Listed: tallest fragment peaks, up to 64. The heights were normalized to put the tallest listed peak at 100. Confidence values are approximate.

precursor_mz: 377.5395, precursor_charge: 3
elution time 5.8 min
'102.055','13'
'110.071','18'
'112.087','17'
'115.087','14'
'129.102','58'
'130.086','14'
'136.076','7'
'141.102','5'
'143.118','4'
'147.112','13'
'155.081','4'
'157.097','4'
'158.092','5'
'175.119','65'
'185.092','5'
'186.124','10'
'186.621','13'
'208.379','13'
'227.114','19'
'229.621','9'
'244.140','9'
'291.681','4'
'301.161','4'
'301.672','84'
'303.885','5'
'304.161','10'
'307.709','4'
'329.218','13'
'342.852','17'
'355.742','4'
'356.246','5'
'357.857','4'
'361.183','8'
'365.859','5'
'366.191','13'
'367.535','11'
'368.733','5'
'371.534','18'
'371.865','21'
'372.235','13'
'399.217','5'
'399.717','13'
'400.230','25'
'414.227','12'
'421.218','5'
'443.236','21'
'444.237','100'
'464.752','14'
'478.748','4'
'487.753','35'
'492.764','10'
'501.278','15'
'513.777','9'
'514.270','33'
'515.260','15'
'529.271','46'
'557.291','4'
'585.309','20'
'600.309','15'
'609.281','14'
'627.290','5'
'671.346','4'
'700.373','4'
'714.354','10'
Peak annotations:
444.237 y8^2+
301.672 y5^2+
175.119 y1
129.102 internal-GV-CO
529.271 b5
514.270 y4-NH3
400.230 b4
371.865 precursor-NH3^3+
443.236 y3-NH3
585.309 y5-NH3
227.114 b2-NH3
371.534 precursor-H2O^3+
112.087 Imm-R-NH3
501.278 a5
600.309 b6
372.235 a4
102.055 Imm-E
366.191 y6^2+
414.227 b8^2+
714.354 y6-NH3
304.161 y2
244.140 b2
513.777 y9-NH3^2+
158.092 y1-NH3
478.748 b9^2+
157.097 internal-GV
301.161 b3
671.346 b7
First choice: SRGVEAARER - near certain
Elemental formula: C44H79N19O16 | Calculated mass: 1129.5952 Da | Intensity explained: 66% | Bond coverage: 8 of 9

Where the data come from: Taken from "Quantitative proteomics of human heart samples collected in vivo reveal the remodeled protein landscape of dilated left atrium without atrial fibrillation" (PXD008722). The sample was taken from Homo sapiens. Sample conditions: material: right atrium biopsy; clinical group: mitral valve regurgitation; fraction: 5. Digestion of the proteins employed trypsin. The fragmentation method was HCD, and the measurements were made on Q Exactive.